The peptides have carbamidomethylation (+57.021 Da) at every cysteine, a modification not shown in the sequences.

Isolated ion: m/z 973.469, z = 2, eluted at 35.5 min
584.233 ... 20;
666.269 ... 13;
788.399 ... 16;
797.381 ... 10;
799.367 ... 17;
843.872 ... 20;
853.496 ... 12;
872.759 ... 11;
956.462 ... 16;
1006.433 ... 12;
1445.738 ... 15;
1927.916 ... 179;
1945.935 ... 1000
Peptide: EDQQTVLKPQFY(ph)EIK
Match probability: 50%
Other contenders: EDQQT(ph)VLKPQFYEIK (10%)
Too few site-determining ions to place the modification firmly.
Precursor neutral mass: 1944.923 Da
Assignments for the leading candidate: 584.233 [b5-H2O] | 797.381 [b7-NH3] | 843.872 [b13++] | 1445.738 [y11] | 1945.935 [parent]

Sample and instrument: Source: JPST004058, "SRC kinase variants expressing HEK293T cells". The sample was obtained from Homo sapiens. Experimental condition: strain: HEK293T; material: cell lysate; extract: TiO2 phosphopeptide enrichment. Proteins were digested with trypsin.